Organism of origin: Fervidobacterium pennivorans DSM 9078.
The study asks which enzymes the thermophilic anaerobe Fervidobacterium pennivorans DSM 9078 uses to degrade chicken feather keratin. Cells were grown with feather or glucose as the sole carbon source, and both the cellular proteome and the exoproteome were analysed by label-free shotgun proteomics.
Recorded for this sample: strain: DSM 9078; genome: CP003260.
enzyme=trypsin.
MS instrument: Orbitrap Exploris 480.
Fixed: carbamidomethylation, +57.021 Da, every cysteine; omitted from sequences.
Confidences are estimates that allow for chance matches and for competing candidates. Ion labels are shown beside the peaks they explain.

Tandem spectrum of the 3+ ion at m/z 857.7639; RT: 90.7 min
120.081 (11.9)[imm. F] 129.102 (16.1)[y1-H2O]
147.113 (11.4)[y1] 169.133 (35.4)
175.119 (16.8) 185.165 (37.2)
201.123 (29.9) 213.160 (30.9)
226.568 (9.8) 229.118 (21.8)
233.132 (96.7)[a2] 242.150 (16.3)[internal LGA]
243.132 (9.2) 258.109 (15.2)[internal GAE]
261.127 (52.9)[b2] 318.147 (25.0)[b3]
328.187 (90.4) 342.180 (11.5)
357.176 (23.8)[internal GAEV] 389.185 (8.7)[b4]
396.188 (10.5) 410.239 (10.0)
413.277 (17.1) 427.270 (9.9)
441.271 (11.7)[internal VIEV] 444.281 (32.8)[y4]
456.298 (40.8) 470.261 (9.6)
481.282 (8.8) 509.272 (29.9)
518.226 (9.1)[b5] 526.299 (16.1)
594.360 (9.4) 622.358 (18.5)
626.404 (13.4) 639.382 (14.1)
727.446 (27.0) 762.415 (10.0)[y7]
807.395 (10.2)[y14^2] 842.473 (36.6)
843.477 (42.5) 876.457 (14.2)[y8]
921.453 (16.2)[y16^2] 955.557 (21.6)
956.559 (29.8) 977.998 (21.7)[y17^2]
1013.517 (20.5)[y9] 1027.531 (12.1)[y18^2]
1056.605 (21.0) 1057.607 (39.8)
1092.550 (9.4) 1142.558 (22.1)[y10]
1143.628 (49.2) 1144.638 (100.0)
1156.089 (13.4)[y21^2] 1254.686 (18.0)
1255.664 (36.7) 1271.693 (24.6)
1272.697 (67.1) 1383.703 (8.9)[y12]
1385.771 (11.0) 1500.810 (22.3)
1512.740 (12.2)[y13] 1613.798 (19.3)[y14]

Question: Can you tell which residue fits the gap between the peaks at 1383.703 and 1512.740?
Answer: Peak-to-peak difference 129.037; matches glutamate (E), residue mass 129.043.

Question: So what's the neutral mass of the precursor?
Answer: 2570.270 Da, i.e. (m/z − 1.00728) × 3.

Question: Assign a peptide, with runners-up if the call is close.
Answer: M[Oxidation]LGAEVIEVTEQIEHNGNFPTVK
Confidence in the match: 99%

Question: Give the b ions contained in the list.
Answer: b2, b3, b4 and b5.